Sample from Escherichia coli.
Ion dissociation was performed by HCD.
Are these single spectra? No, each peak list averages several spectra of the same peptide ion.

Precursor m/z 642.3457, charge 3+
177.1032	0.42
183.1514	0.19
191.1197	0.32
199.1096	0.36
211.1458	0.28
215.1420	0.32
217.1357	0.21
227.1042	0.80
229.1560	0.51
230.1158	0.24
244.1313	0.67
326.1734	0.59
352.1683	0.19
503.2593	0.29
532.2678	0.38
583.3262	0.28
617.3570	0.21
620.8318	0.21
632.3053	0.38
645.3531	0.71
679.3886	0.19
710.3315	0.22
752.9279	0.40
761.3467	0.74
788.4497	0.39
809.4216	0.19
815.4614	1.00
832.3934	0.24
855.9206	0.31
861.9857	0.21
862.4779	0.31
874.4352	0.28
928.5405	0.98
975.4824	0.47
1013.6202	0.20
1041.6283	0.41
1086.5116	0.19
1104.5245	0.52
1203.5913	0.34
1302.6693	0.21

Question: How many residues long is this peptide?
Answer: 17 residues long.

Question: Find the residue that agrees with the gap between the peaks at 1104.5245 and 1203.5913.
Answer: gap=99.0668; residue=valine (V); residue mass=99.0684

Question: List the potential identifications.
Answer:
1. LGLLPEVVETIEEQAER (0.99)

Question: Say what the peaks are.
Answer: 503.2593 [y4] | 632.3053 [y5] | 761.3467 [y6] | 874.4352 [y7] | 975.4824 [y8] | 1104.5245 [y9] | 1203.5913 [y10] | 1302.6693 [y11] | 1086.5116 [y9-H2O] | 326.1734 [internal PEV]

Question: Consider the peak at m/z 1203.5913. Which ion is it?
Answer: mz=1203.5913; ion=y10; description=the last 10 residues (VETIEEQAER), charge 1+

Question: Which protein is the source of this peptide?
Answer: NAD-dependent malic enzyme (maeA, P26616), residues 43 to 59.

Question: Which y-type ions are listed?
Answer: y4, y5, y6, y7, y8, y9, y10 and y11.